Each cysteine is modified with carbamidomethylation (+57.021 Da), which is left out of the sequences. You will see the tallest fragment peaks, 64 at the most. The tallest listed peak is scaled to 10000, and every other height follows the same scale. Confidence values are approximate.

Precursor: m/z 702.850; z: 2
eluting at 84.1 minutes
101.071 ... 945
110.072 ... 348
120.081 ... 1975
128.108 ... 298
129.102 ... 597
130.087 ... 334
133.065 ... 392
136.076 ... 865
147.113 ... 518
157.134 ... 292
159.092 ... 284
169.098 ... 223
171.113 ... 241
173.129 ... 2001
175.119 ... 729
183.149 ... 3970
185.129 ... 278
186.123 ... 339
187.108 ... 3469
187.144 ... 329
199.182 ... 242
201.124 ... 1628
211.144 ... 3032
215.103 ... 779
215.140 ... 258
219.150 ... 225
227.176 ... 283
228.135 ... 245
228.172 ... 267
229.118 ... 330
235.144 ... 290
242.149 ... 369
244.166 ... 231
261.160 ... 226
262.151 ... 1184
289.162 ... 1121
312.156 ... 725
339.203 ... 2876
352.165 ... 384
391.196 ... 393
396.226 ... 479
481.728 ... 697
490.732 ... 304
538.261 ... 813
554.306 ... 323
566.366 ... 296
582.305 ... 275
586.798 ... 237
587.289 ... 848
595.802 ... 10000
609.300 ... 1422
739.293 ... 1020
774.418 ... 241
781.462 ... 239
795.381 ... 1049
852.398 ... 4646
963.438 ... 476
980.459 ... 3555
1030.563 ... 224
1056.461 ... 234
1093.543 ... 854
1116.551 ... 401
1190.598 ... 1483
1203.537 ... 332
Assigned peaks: [(175.119, "y1 +R"), (262.151, "y2 +S"), (391.196, "y3 +E"), (538.261, "y4 +F"), (609.300, "y5 +A"), (795.381, "y6 +W"), (852.398, "y7 +G"), (980.459, "y8 +Q"), (490.732, "y8++"), (1093.543, "y9 +L"), (1190.598, "y10 +P"), (595.802, "y10++"), (215.103, "b2 +DV"), (312.156, "b3 +P"), (963.438, "y8-NH3"), (481.728, "y8-H2O++"), (586.798, "y10-H2O++"), (587.289, "y10-NH3++"), (187.108, "a2"), (183.149, "int(PL-CO)"), (211.144, "int(PL)"), (242.149, "int(LQ)"), (339.203, "int(PLQ)"), (396.226, "int(PLQG)"), (582.305, "int(PLQGW)"), (101.071, "Imm-Q"), (120.081, "Imm-F"), (159.092, "Imm-W")]
Ranking:
1. DVPLQGWAFESR 99%
Modified residues: none
Chemical formula: C64H93N17O19
Monoisotopic mass: 1403.6834 Da
Intensity explained: 75%
Species: Pristionchus pacificus
Order not shown by the fragments: D1-V2

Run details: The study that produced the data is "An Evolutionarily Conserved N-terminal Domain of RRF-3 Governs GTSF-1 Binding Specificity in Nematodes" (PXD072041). The study's record names Caenorhabditis briggsae and Pristionchus pacificus. The study tests whether the nematode GTSF-1 binds the RNA-dependent RNA polymerase RRF-3, rather than PIWI, across nematode species, and maps the binding domain. Immunoprecipitation with mass spectrometry of GTSF-1 from gravid adult lysates of C. briggsae and P. pacificus was compared with rabbit IgG control pull-downs or gtsf-1 deletion animals, with 4 biological replicates. Recorded for this sample: material: whole animals (gravid adults); genotype: wild type; treatment: IgG control (rabbit IgG); time: adult; extract: immunoprecipitation. Enzyme: trypsin. Fragmentation: HCD; instrument: Q Exactive Plus.